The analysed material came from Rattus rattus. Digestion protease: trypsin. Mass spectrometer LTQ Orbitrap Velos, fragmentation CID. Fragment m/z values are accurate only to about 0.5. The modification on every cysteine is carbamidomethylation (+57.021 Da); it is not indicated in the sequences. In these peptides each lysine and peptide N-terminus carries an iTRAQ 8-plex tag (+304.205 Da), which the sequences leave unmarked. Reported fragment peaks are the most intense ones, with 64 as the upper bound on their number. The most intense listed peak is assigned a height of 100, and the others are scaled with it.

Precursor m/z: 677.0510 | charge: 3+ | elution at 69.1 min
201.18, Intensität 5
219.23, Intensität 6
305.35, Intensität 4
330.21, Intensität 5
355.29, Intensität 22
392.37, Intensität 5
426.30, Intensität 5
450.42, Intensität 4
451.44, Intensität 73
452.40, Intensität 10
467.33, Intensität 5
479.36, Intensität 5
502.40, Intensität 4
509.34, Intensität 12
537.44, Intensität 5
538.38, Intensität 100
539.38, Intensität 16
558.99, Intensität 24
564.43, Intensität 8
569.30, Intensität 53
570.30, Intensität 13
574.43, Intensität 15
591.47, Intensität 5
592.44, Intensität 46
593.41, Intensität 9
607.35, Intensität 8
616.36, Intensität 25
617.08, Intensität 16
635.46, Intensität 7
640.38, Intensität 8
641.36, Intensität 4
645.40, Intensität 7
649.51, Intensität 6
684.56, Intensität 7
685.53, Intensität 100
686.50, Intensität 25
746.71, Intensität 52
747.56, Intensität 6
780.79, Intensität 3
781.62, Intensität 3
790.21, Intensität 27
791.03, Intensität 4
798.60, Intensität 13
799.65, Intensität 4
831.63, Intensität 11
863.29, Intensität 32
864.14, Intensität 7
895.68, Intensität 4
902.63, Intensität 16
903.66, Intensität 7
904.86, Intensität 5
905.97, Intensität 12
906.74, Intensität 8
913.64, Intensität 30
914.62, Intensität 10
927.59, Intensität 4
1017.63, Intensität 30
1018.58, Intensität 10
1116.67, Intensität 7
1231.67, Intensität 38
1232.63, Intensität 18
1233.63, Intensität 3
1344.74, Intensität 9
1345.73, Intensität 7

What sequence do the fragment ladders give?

Given a precursor m/z of 677.0510 and a charge of 3+, the neutral mass equals 2028.131 Da.

Take water plus a proton (19.018) as the start and read the y series from the C-terminus:
y1 451.44: +432.42 = K(+304.21)
y2 538.38: +86.94 = S
y3 685.53: +147.15 = F
y4 798.60: +113.07 = L/I
y5 913.64: +115.04 = D
Subtract the last y ion from the whole peptide (MH+): 1115.50 = an unresolved gap

b fragments, read from the N-terminus, starting with one proton (1.007):
b1 392.37: +391.36 = S with the terminal +304.21
b2 479.36: +86.99 = S
b3 592.44: +113.08 = L/I
b 831.63: +239.19 = an unresolved gap
b 902.63: +71.00 = A
b 1017.63: +115.00 = D
b 1116.67: +99.04 = V
b 1231.67: +115.00 = D
b 1344.74: +113.07 = L/I
Step from the last b ion to MH+ less water: 666.39 = an unresolved gap

The steps fix SSL[239.19 Da]ADVDLFSK, where a mass stands for residues that they leave open. I and L are not distinguished.

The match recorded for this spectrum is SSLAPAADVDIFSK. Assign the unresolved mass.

Gap 239.19 -> APA (239.127)
Calculated mass 2028.135 Da; observed 2028.131 Da.

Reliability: 99%
Peak labels: 451.44 is y1 | 538.38 is y2 | 685.53 is y3 | 798.60 is y4 | 913.64 is y5 | 392.37 is b1 | 479.36 is b2 | 592.44 is b3 | 831.63 is b6 | 902.63 is b7 | 1017.63 is b8 | 509.34 is b8 2+ | 1116.67 is b9 | 558.99 is b9 2+ | 1231.67 is b10 | 616.36 is b10 2+ | 1344.74 is b11 | 746.71 is b12 2+ | 790.21 is b13 2+ | 895.68 is y5-H2O | 574.43 is b3-H2O | 645.40 is b4-H2O | 607.35 is b10-H2O 2+ | 452.40 is y1 M+1 | 539.38 is y2 M+1 | 593.41 is b3 M+1 | 686.50 is y3 M+1 | 799.65 is y4 M+1 | 903.66 is b7 M+1 | 914.62 is y5 M+1 | 1018.58 is b8 M+1 | 1232.63 is b10 M+1 | 1345.73 is b11 M+1